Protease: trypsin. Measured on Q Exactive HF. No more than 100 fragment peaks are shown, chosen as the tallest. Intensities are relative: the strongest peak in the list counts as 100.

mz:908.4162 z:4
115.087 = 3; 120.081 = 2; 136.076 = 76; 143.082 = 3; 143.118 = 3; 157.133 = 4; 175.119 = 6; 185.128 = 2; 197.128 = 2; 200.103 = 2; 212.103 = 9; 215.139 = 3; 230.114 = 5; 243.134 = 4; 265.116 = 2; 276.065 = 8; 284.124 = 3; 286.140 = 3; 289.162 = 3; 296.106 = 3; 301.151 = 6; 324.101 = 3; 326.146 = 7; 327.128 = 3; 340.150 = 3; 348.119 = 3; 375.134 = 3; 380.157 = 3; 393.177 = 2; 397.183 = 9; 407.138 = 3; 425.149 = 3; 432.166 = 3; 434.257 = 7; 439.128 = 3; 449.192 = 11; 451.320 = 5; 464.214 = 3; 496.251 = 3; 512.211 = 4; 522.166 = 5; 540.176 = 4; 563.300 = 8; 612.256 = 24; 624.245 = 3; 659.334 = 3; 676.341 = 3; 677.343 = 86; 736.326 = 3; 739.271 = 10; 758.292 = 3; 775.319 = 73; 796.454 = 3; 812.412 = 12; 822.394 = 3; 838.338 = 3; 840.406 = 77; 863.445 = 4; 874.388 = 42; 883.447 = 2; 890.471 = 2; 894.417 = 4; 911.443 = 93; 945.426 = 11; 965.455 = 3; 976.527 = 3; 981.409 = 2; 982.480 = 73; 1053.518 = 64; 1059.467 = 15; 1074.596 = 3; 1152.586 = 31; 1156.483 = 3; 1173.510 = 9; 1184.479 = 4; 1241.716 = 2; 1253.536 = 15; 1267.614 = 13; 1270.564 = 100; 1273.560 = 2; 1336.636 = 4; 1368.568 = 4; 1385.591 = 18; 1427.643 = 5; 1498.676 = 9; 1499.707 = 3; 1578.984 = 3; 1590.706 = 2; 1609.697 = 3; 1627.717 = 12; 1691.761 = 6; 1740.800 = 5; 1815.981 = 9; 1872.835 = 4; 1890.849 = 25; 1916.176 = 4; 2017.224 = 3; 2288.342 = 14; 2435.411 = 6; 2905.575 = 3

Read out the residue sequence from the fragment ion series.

The precursor at m/z 908.4162, charge 4+, has a neutral mass of 3629.636 Da.

y ladder, read from the C-terminal end, beginning with water plus a proton (19.018):
y1 175.119: +156.101 = R
y2 289.162: +114.043 = N
y3 449.192: +160.030 = C(+57.02)
y4 612.256: +163.064 = Y
y5 775.319: +163.063 = Y
y6 874.388: +99.069 = V
y7 945.426: +71.038 = A
y8 1059.467: +114.041 = N
y9 1173.510: +114.043 = N
y10 1270.564: +97.054 = P
y11 1385.591: +115.027 = D
y12 1498.676: +113.085 = L/I
y13 1627.717: +129.041 = E
y14 1740.800: +113.083 = L/I
MH+ - last y ion: 1889.84 = a gap, not read here

The b series goes from the N-terminus, and its starting value is a proton (1.007):
b1 434.257: +433.250 = E with the terminal +304.21
b2 563.300: +129.043 = E
b3 677.343: +114.043 = N
b4 840.406: +163.063 = Y
b5 911.443: +71.037 = A
b6 982.480: +71.037 = A
b7 1053.518: +71.038 = A
b8 1152.586: +99.068 = V
b9 1267.614: +115.028 = D
b10 1427.643: +160.029 = C(+57.02)
b11 1590.706: +163.063 = Y
b12 1691.761: +101.055 = T
b14 1890.849: +199.088 = a gap that fits A + Q (order open)

These steps get as far as (tmtpro)-EENYAAAVDC(cam)YT[199.088 Da]LELDPNNAVYYC(cam)NR, leaving the gaps open. Any L could be I.

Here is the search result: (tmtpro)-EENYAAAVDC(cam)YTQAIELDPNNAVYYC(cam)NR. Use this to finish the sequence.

199.088: QA, 199.096 by calculation
Calculated mass 3629.636 Da; observed 3629.636 Da.

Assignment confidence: confident
Matched peaks: 175.12 = y1 | 289.16 = y2 | 449.19 = y3 | 612.26 = y4 | 775.32 = y5 | 874.39 = y6 | 945.43 = y7 | 1059.47 = y8 | 1173.51 = y9 | 1270.56 = y10 | 1385.59 = y11 | 1498.68 = y12 | 1627.72 = y13 | 1740.80 = y14 | 434.26 = b1 | 563.30 = b2 | 677.34 = b3 | 840.41 = b4 | 911.44 = b5 | 982.48 = b6 | 1053.52 = b7 | 1152.59 = b8 | 1267.61 = b9 | 1427.64 = b10 | 1590.71 = b11 | 1691.76 = b12 | 1890.85 = b14 | 432.17 = y3-NH3 | 758.29 = y5-NH3 | 1156.48 = y9-NH3 | 1253.54 = y10-NH3 | 1368.57 = y11-NH3 | 1609.70 = y13-H2O | 659.33 = b3-H2O | 822.39 = b4-H2O | 894.42 = b5-NH3 | 965.46 = b6-NH3 | 1872.84 = b14-H2O | 812.41 = a4 | 883.45 = a5 | 115.09 = int AA-CO | 143.08 = int AA | 157.13 = int AI-CO | 185.13 = int AI | 200.10 = int QA | 212.10 = int PN | 215.14 = int IE-CO | 230.11 = int TQ | 243.13 = int IE | 265.12 = int YT | 276.07 = int DC(cam) | 286.14 = int AVD | 296.11 = int C(cam)Y-CO | 301.15 = int TQA | 324.10 = int C(cam)Y | 326.15 = int PNN | 327.13 = int DPN | 375.13 = int VDC(cam) | 393.18 = int YTQ | 397.18 = int PNNA | 407.14 = int C(cam)YT-H2O | 425.15 = int C(cam)YT | 439.13 = int DC(cam)Y | 464.21 = int YTQA | 496.25 = int PNNAV | 540.18 = int DC(cam)YT | 136.08 = Imm-Y